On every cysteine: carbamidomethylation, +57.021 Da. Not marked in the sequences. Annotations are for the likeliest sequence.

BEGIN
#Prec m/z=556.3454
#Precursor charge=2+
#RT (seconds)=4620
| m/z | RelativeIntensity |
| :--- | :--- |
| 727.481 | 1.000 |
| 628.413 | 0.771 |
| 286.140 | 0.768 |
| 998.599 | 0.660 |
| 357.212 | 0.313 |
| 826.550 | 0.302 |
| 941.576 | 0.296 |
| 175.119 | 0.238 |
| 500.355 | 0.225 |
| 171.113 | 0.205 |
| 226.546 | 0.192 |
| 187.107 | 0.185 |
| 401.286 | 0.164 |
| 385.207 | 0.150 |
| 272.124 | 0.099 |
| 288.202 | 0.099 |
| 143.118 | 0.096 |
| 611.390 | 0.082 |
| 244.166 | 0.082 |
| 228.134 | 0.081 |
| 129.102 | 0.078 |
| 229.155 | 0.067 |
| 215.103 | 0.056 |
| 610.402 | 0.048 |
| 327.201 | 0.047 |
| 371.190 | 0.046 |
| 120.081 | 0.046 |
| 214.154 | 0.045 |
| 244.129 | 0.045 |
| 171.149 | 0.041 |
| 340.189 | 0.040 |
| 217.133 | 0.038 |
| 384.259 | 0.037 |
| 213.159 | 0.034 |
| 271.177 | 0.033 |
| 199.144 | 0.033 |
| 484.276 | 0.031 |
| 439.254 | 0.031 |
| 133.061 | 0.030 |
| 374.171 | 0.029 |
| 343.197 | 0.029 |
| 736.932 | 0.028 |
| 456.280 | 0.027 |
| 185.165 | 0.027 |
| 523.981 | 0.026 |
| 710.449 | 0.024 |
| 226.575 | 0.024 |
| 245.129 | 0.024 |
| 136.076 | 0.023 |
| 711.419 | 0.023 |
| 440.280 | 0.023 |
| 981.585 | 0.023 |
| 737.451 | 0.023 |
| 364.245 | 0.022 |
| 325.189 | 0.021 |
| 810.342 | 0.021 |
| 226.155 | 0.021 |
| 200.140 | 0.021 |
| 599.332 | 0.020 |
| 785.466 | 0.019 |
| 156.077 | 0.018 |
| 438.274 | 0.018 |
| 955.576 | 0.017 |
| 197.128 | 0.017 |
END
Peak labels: 175.119: y1 +R, 288.202: y2 +I, 401.286: y3 +L, 500.355: y4 +V, 628.413: y5 +Q, 727.481: y6 +V, 364.245: y6++, 826.550: y7 +V, 941.576: y8 +D, 998.599: y9 +G, 171.113: b2 +LG, 286.140: b3 +D, 385.207: b4 +V, 484.276: b5 +V, 271.177: y2-NH3, 384.259: y3-NH3, 611.390: y5-NH3, 710.449: y6-NH3, 143.118: a2, 357.212: a4, 456.280: a5, 171.149: internal-VV-CO, 185.165: internal-VL-CO, 187.107: internal-DV-CO, 199.144: internal-VV, 200.140: internal-VQ-CO, 213.159: internal-VL, 215.103: internal-DV, 228.134: internal-VQ, 272.124: internal-GDV, 327.201: internal-VVQ, 371.190: internal-GDVV
Peptide matches: {"LGDVVQVLIR": 0.99}
Modifications: none
Monoisotopic mass: 1110.6761 Da
Precursor mass error: +0.1 ppm
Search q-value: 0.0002
Protein match: Aminomethyltransferase (gcvT, A0ABX5QRT6)
Location: 399-408
Species: Fervidobacterium changbaicum
Observed mass: 1110.676 Da
Order not fixed by the main ion series: none

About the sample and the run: This sample is of Fervidobacterium changbaicum origin. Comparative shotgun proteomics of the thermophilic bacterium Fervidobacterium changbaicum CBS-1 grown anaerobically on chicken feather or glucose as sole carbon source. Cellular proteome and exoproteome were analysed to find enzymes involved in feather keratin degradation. Experimental condition: strain: CBS-1; genome: CP026721. Digestion enzyme: trypsin. Analysis was carried out on Orbitrap Exploris 480.